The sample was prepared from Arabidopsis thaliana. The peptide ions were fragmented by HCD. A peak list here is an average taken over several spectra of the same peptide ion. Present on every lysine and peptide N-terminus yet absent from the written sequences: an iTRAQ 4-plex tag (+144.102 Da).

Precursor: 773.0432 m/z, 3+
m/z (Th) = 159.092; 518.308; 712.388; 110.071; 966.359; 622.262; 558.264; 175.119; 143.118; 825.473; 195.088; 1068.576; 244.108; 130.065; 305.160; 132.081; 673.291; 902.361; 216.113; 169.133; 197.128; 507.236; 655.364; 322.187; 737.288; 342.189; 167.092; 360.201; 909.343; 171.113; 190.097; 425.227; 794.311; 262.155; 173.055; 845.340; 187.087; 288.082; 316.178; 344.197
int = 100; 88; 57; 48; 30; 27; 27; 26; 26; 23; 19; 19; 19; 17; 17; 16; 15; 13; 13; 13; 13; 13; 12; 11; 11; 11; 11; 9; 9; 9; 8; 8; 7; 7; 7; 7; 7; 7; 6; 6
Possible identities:
1) AGSM(+15.99)DN(+0.98)GDGIAVGWLGHPVFR - secure
Modified residues: oxidation on M4 and deamidation on N6
Backbone bonds with an ion: 14 of 20
Protein's organism: Arabidopsis thaliana
Peak identities:
ion	m/z
imm(H)	110.071
internal-GI-28	143.118
imm(W)	159.092
internal-GH-28	167.092
internal-PV-28	169.133
internal-GI	171.113
internal-N(+0.98)G	173.055
y1	175.119
internal-GH	195.088
internal-PV	197.128
internal-GW-28	216.113
internal-GW	244.108
internal-DN(+0.98)G	288.082
y2-17	305.160
y2	322.187
b3-18	342.189
internal-PVF	344.197
b3	360.201
b4	507.236
y4	518.308
b5-64	558.264
b5	622.262
y5	655.364
b6-64	673.291
y6	712.388
b6	737.288
b7	794.311
y7	825.473
b8-64	845.340
b9-64	902.361
b8	909.343
b9	966.359
y9	1068.576